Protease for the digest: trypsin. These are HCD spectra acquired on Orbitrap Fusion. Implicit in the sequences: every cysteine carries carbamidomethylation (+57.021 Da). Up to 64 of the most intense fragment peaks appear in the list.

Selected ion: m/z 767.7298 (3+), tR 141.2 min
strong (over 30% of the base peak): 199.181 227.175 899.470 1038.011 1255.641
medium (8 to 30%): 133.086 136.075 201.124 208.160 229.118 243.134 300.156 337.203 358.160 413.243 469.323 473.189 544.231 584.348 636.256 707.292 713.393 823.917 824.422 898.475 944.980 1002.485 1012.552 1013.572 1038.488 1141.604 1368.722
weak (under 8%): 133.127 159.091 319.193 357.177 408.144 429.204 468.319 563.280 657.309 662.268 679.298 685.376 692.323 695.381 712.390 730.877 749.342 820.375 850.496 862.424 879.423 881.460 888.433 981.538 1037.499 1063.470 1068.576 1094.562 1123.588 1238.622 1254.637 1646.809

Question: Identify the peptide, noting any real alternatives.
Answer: ILADLEDYLNELWEDK(+4.03)EGK(+4.03) (secure)

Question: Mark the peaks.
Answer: 133.127 (y1-H2O), 136.075 (Imm-Y), 159.091 (Imm-W), 199.181 (a2), 201.124 (int(DL-CO)), 208.160 (y2), 227.175 (b2), 229.118 (int(DL)), 243.134 (int(LE)), 300.156 (int(LAD)), 319.193 (y3-H2O), 337.203 (y3), 357.177 (int(LNE)), 358.160 (int(DLE)), 408.144 (int(EDY)), 413.243 (b4), 469.323 (y4), 473.189 (int(DLED)), 563.280 (int(WEDK(+4.03))), 584.348 (y5), 695.381 (y6-H2O), 713.393 (y6), 823.917 (y13++), 824.422 (y13++ 13C), 879.423 (y14-H2O++), 881.460 (y7-H2O), 888.433 (y14++), 899.470 (y7), 944.980 (y15++), 1002.485 (y16++), 1012.552 (y8), 1038.011 (y17++), 1094.562 (y18++), 1123.588 (y9-H2O), 1141.604 (y9), 1238.622 (y10-NH3), 1255.641 (y10), 1368.722 (y11), 1646.809 (y13)

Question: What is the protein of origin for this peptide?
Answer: Eukaryotic translation initiation factor 3 subunit C-like protein (EIF3CL, B5ME19), residues 109 to 127 (other genes whose proteins hold it: 1).

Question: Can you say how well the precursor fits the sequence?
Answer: Calc. m/z 767.7294, error +0.5 ppm.

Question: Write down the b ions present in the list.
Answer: b2 and b4.